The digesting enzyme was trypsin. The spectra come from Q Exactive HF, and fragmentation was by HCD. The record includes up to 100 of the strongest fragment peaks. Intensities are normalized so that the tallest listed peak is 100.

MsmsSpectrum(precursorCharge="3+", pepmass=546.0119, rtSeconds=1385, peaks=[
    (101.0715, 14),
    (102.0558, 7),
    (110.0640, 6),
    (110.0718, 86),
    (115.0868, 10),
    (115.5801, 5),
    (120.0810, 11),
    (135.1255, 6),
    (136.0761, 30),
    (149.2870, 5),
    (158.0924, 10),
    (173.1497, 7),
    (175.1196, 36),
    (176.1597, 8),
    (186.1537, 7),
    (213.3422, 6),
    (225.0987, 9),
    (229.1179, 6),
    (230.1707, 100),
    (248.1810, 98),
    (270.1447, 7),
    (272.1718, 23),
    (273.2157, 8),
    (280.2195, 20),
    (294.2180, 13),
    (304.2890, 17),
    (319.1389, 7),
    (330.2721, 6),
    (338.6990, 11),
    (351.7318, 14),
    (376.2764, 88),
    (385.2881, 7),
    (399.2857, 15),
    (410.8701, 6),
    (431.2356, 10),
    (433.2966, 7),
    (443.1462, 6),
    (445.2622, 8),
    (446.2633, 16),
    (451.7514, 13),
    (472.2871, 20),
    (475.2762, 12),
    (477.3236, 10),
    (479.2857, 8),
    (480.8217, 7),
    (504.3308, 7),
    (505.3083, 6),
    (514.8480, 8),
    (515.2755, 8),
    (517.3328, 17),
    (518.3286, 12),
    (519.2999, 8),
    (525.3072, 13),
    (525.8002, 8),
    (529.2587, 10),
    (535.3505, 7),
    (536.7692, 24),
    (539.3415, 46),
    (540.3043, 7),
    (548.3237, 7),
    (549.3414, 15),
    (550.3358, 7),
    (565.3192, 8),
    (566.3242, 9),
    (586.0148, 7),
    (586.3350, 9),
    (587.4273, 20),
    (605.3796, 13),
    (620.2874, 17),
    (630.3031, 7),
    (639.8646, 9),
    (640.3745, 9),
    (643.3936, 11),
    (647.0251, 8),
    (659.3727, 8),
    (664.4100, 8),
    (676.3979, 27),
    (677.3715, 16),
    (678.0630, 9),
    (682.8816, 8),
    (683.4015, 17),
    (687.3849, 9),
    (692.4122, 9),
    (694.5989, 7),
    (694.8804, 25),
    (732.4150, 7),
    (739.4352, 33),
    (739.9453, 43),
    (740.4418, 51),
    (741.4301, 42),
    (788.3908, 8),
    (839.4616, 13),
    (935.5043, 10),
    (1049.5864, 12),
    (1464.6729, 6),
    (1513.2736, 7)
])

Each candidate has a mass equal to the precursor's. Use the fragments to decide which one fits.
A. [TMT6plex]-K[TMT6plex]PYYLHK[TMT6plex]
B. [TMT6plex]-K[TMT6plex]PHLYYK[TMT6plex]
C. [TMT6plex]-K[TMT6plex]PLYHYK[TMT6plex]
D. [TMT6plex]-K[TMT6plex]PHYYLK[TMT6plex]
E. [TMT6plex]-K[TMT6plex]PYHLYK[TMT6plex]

Choice C ([TMT6plex]-K[TMT6plex]PLYHYK[TMT6plex]). Compare the matched b and y ions: 5 for A, 7 for B, 12 for C, 5 for D and 7 for E.

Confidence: 99%
Annotation: {"y1": 376.2764, "y2": 539.3415, "y3": 676.3979, "y3 2+": 338.6990, "y4": 839.4616, "y6": 1049.5864, "y6 2+": 525.3072, "b1": 587.4273, "b1 2+": 294.2180, "b3 2+": 399.2857, "b4 2+": 480.8217, "b5 2+": 549.3414, "y3-NH3": 659.3727, "y5-NH3": 935.5043, "immonium H": 110.0718, "immonium Y": 136.0761, "tag ion": 230.1707}